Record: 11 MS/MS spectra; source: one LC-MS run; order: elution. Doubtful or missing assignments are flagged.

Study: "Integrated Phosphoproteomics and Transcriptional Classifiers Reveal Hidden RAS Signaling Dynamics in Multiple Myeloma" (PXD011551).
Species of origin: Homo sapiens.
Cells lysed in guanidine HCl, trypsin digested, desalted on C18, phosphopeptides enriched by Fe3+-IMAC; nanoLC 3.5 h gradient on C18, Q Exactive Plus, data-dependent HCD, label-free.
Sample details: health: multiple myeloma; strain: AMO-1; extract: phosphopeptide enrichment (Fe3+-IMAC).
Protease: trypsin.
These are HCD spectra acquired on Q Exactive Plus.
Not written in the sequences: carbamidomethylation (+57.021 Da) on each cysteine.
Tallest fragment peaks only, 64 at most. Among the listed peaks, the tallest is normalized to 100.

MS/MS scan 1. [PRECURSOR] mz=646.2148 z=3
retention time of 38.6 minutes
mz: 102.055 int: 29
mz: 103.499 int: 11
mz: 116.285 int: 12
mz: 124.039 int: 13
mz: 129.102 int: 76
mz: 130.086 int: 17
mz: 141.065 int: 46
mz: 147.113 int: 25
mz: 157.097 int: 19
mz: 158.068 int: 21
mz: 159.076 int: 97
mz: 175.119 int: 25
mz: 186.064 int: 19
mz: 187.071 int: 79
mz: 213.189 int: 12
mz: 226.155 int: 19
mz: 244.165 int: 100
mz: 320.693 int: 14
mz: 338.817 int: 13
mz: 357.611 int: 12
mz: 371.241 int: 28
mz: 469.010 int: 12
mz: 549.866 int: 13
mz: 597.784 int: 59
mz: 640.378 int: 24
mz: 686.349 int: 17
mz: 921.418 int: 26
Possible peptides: no reliable match

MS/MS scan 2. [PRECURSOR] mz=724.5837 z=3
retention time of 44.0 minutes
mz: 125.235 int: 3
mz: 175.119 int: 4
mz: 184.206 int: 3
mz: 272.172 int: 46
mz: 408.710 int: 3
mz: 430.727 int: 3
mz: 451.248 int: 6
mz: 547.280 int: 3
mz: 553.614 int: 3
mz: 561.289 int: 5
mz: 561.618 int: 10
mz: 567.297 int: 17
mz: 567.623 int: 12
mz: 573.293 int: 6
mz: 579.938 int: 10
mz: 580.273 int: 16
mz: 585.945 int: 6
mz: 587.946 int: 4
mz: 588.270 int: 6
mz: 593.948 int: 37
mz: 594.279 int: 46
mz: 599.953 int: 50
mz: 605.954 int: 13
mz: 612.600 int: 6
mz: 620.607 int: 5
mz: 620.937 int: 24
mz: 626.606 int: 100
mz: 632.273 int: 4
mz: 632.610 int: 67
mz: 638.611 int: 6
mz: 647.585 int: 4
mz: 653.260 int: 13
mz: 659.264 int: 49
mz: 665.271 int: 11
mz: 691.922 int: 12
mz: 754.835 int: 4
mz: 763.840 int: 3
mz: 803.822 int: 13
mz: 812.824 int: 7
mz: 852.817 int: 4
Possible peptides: none found

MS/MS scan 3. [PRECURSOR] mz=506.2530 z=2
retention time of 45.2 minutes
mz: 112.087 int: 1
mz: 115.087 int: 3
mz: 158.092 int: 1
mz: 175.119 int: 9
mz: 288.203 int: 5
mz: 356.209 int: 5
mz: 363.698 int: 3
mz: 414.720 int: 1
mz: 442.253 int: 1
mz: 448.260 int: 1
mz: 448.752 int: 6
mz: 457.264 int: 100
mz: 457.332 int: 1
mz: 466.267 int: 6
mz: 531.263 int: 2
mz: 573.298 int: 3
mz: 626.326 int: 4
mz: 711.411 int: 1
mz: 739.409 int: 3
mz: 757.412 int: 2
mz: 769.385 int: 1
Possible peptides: no reliable match

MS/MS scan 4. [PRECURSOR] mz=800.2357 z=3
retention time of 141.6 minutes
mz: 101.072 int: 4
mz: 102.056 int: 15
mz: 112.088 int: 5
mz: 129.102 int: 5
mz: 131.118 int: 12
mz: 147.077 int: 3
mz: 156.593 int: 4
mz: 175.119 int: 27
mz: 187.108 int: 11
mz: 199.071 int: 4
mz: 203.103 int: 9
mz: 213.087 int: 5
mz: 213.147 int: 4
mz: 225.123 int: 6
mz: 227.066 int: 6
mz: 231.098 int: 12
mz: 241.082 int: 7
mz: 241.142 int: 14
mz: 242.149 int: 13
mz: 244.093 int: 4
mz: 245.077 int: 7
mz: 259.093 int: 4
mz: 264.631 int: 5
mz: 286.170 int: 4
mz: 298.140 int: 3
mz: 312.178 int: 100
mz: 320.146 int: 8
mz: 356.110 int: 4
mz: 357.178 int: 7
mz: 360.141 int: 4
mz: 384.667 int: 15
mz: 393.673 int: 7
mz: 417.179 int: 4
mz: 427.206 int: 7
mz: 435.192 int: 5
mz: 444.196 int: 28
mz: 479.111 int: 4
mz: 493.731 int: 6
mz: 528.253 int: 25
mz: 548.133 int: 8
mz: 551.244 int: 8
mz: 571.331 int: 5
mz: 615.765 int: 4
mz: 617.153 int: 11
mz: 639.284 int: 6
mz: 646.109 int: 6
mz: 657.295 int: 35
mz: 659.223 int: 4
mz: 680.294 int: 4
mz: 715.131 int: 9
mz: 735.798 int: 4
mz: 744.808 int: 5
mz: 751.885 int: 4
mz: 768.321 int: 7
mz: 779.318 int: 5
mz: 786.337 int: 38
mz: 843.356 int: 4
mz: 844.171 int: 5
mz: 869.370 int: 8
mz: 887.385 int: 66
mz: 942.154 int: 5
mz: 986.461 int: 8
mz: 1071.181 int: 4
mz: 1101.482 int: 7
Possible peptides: no confident match

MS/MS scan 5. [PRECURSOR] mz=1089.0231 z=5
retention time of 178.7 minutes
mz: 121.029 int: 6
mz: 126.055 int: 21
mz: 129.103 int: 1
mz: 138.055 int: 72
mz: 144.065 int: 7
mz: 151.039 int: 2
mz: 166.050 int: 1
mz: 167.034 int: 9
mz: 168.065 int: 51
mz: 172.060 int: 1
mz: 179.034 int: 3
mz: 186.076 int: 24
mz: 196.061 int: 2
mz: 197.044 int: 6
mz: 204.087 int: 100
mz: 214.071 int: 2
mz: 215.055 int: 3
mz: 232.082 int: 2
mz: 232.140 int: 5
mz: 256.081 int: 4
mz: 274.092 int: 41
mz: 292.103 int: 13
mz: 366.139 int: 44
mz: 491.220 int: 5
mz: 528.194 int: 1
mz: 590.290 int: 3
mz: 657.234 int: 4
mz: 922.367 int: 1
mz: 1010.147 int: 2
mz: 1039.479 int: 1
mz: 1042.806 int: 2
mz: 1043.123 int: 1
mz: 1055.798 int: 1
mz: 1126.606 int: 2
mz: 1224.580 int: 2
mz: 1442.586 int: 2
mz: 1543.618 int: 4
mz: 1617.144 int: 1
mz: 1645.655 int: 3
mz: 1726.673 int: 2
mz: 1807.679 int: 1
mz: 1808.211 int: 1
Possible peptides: unassigned

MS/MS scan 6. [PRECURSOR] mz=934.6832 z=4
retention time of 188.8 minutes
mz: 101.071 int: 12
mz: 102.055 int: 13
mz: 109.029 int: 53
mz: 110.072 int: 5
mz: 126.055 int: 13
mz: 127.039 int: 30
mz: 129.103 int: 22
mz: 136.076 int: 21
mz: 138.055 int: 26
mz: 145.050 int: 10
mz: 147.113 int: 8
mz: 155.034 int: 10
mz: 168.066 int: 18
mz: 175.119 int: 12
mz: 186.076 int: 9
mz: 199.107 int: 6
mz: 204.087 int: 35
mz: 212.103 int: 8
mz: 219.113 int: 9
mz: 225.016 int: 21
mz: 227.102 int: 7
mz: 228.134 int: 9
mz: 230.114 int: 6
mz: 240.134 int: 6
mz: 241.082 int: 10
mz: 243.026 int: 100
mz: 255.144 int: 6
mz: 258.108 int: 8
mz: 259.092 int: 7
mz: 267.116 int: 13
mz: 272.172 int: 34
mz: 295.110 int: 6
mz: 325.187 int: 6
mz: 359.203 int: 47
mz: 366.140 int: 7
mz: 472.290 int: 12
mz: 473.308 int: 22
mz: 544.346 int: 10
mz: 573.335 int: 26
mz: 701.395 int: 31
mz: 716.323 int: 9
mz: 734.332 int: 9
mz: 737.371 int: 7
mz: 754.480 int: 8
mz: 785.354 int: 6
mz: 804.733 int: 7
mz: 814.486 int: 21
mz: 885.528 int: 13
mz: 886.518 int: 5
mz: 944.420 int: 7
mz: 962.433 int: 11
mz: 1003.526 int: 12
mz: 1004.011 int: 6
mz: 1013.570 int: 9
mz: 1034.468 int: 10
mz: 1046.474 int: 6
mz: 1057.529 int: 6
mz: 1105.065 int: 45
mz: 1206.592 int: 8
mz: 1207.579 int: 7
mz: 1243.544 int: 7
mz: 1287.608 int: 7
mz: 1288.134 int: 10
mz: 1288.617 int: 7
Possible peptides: not identified

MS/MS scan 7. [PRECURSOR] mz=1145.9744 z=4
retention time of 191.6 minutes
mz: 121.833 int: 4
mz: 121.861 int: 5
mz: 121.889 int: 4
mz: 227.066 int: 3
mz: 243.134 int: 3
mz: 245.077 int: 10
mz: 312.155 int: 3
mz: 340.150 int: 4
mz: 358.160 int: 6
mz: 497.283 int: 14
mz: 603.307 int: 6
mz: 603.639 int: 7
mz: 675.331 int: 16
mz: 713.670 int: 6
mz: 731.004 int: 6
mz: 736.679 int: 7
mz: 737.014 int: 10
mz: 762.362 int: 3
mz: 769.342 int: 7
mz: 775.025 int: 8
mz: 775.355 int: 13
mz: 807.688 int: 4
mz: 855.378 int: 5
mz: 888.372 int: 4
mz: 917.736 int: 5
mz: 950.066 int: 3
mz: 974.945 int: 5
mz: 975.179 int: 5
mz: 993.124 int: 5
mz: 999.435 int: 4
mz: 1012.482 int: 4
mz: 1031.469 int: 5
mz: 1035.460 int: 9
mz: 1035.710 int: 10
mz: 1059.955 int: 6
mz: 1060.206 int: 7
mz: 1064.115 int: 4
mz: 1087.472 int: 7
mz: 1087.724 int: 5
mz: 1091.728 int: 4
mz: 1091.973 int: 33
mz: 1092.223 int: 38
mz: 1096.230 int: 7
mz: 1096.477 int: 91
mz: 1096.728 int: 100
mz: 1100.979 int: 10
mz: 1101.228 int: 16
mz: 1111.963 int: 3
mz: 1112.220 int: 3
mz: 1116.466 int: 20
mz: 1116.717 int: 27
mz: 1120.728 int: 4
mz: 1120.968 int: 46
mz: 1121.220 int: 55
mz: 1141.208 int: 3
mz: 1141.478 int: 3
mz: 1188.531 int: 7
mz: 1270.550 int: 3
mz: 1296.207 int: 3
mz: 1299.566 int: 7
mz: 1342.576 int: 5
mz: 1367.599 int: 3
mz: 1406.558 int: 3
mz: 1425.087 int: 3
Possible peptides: unassigned

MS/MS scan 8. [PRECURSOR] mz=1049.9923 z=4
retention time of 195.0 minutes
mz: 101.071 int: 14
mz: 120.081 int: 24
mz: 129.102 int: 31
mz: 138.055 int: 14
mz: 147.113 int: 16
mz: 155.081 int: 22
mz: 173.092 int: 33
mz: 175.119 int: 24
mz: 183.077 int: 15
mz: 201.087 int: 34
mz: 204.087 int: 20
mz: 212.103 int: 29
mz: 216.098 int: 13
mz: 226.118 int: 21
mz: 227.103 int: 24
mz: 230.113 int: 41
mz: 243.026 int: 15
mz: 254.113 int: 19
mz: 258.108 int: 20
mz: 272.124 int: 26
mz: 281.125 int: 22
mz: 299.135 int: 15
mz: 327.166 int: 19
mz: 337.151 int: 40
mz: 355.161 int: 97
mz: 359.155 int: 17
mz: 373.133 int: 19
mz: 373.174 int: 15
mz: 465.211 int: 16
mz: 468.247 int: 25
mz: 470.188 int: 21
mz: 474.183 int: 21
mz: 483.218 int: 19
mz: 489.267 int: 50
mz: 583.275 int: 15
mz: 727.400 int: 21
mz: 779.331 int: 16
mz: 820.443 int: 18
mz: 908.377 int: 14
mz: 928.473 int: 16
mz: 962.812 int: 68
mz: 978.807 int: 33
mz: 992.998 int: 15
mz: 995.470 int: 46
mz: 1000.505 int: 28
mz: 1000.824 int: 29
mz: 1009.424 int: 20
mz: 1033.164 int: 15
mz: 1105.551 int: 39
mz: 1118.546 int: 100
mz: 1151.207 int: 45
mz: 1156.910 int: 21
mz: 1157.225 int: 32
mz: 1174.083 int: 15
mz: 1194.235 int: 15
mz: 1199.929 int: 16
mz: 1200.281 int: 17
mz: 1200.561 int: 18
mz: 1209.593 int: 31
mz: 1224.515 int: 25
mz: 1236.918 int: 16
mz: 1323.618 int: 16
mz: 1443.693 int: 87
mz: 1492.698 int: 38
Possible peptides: unknown

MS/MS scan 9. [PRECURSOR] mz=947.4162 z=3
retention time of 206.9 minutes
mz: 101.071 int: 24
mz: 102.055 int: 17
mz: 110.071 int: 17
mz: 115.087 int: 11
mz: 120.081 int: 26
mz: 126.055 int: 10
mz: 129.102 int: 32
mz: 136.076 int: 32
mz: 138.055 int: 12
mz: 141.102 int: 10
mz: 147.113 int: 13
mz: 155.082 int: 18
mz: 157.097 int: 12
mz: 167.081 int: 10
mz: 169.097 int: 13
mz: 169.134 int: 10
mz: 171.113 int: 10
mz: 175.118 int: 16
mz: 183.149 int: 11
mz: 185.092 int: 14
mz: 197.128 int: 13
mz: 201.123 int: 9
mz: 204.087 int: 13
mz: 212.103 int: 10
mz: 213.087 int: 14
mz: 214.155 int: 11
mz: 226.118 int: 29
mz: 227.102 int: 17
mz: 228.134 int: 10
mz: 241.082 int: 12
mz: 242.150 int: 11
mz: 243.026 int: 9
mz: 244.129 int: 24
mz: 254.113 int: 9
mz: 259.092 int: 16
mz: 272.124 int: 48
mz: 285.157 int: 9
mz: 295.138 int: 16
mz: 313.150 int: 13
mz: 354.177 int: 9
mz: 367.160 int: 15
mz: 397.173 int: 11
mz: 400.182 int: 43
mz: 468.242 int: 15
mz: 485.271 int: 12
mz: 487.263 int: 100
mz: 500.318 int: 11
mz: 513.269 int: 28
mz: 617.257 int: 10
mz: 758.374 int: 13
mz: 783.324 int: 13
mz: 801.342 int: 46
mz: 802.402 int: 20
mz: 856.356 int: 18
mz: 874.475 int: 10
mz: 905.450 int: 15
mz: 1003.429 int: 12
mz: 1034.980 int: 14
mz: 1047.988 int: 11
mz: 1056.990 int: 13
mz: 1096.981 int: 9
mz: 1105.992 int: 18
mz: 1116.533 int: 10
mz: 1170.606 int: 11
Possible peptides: unidentified

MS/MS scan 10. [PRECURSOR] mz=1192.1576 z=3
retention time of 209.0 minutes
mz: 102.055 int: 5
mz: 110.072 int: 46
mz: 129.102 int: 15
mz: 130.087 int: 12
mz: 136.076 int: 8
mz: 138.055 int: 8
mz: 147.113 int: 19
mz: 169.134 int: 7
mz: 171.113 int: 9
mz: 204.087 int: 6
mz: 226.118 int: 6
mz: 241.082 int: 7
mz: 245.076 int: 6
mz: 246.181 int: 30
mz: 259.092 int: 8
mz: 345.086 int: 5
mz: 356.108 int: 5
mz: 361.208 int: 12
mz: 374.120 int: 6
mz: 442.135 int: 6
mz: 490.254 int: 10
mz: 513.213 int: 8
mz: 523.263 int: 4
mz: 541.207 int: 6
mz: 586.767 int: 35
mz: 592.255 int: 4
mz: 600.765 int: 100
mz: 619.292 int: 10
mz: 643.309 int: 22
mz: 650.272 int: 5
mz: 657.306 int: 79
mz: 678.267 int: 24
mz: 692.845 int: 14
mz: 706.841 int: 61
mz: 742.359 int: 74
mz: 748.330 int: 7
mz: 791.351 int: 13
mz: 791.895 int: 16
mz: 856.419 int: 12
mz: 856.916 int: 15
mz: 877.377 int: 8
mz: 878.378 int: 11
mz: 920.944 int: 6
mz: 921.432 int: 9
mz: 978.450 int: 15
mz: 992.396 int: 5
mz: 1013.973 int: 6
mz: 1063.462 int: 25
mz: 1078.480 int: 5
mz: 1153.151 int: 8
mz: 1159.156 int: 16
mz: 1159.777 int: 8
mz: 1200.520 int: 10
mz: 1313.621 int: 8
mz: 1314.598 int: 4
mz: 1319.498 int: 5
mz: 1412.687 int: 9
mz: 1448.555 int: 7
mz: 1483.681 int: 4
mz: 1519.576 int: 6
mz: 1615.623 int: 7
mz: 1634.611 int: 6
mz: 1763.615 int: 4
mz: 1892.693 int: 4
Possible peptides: unassigned

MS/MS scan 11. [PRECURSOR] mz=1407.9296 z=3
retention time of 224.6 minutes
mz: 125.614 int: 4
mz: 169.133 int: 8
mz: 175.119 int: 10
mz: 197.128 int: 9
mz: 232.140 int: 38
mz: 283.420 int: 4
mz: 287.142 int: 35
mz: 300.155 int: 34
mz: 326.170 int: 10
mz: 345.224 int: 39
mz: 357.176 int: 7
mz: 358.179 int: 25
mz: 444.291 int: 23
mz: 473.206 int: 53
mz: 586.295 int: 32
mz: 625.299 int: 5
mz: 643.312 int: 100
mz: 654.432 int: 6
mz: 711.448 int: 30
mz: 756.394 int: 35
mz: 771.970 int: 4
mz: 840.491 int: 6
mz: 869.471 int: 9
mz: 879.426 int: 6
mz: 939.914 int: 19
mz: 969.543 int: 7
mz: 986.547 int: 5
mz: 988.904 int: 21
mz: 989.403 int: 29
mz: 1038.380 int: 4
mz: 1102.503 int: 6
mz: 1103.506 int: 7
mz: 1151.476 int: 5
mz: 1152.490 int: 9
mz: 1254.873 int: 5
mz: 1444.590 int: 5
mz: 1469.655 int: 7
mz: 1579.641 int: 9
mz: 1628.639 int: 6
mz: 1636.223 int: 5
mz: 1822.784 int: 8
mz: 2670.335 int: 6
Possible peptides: unknown